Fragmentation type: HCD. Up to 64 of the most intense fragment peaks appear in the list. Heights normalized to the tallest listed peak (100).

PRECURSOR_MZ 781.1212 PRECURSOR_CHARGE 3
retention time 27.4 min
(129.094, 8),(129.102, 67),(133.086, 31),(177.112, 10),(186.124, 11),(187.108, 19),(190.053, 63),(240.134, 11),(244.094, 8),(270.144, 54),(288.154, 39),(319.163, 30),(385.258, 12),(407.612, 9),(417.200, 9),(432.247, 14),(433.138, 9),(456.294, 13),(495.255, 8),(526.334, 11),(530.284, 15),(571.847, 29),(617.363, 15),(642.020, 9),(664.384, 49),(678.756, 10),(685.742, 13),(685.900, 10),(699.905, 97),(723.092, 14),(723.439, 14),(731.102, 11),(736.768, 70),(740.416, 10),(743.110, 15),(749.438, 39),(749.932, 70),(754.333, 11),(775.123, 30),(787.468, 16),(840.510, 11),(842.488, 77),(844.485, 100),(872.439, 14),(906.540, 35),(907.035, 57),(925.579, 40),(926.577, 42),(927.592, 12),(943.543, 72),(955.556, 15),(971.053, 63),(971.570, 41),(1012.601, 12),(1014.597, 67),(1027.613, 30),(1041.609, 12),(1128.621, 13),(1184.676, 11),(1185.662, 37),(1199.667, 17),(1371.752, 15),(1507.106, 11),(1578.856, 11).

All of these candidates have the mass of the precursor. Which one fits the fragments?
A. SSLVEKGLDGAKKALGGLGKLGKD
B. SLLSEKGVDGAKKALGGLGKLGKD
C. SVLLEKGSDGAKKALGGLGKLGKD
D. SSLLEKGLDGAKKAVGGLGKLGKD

Option D.

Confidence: 99%
Assigned peaks:
319.163,y3
432.247,y4
617.363,y6
787.468,y8
844.485,y9
943.543,y10
1014.597,y11
571.847,y12^2
842.488,y18^2
906.540,y19^2
971.053,y20^2
1027.613,y21^2
288.154,b3
530.284,b5
1199.667,b12
664.384,b13^2
699.905,b14^2
749.438,b15^2
955.556,b20^2
270.144,b3-H2O
775.123,parent-H2O^3
186.124,internal KG
244.094,internal DGA
385.258,internal GAKK
749.932,b15^2 13C
907.035,y19^2 13C